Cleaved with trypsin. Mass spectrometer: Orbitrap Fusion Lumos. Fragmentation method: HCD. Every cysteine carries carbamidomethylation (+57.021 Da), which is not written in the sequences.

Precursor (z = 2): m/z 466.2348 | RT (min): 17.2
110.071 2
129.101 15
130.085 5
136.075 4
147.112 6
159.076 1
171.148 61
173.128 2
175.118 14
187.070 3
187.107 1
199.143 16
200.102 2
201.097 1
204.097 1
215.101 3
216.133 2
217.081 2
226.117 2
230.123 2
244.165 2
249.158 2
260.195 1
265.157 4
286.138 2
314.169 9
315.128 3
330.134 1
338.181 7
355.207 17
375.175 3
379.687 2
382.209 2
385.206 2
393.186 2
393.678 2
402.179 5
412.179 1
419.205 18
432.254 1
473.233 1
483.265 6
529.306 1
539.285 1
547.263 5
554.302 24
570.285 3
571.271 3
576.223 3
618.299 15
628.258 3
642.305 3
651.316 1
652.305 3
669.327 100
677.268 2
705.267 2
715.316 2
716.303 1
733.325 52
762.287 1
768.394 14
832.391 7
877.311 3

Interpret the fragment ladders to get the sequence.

The precursor ion at m/z 466.2348 carries charge 2+, so its neutral mass is 930.455 Da.

y-ion series, C-terminus onward, starting at 19.018 (water plus a proton):
y1 175.118: +156.100 = R
y3 419.205: +244.087 = a gap that fits D + E, or M(+15.99) + P (order open)
y4 547.263: +128.058 = Q
y5 618.299: +71.036 = A
y6 733.325: +115.026 = D
y7 832.391: +99.066 = V
Gap from the last y ion to MH+: 99.07 = V

b series | from N-terminus | start H+ (1.007):
b2 199.143: +198.136 = a gap consistent with V + V
b3 314.169: +115.026 = D
b4 385.206: +71.037 = A

Combined: VVDAQ<244.087>R. These steps give only the mass of each gap.

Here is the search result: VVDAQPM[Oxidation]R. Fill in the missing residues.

PM[Oxidation] accounts for the 244.087 gap (calc. 244.088).
Whole peptide: calculated 930.459 Da, measured 930.455.

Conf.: near certain
Annotation:
mz,ion
159.08,int DA-CO
171.15,a2
175.12,y1
187.07,int DA
187.11,int VD-CO
199.14,b2
200.10,int AQ
215.10,int VD
226.12,int QP
286.14,int VDA
314.17,b3
315.13,int DAQ
355.21,y3-CH4SO
385.21,b4
402.18,y3-NH3
412.18,int DAQP
419.21,y3
483.27,y4-CH4SO
547.26,y4
554.30,y5-CH4SO
618.30,y5
669.33,y6-CH4SO
715.32,y6-H2O
716.30,y6-NH3
733.33,y6
768.39,y7-CH4SO
832.39,y7